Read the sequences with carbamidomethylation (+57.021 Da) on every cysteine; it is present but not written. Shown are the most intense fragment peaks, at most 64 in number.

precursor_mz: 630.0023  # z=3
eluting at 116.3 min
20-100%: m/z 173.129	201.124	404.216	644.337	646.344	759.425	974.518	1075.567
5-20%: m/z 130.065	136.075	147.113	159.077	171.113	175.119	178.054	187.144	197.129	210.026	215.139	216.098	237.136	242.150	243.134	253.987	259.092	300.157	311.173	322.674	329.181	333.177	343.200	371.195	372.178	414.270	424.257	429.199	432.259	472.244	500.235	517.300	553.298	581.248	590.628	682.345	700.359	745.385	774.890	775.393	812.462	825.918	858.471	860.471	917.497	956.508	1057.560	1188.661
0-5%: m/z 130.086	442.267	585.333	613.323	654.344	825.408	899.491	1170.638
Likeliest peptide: SIAGLEEITGGTLEIAGEK
Match confidence: 99%
Next best: none
Mods: none
Molecular formula: C81H138N20O31
Precursor mass error: +0.7 ppm
Matched intensity: 72%
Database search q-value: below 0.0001
Precursor neutral mass: 1886.985 Da
Residues whose order the peaks leave open: S1-I2, A3-G4, G17-E18
Labelled peaks:
130.086 → y1-17
147.113 → y1
159.077 → internal TG
171.113 → internal GL
173.129 → a2
187.144 → internal IT-28
197.129 → internal IT-18
201.124 → b2
215.139 → internal IT
216.098 → internal TGG
242.150 → internal IAG
243.134 → internal LE
259.092 → internal EE
300.157 → internal GLE
311.173 → b4-18
329.181 → b4
333.177 → y3
371.195 → internal AGLE
372.178 → internal LEE
404.216 → y4
414.270 → a5
424.257 → b5-18
429.199 → internal GLEE
442.267 → b5
517.300 → y5
553.298 → b6-18
646.344 → y6
682.345 → b7-18
700.359 → b7
759.425 → y7
860.471 → y8
899.491 → y9-18
917.497 → y9
956.508 → y10-18
974.518 → y10
1057.560 → y11-18
1075.567 → y11
1170.638 → y12-18
1188.661 → y12
Likely also present: QKIDDLVFAITPDASVR (3+, m/z 630.01): y1 175.119, y4 432.259, y6 644.337, y7 745.385, y8 858.471

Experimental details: The sample was digested using trypsin. Instrument = Q Exactive.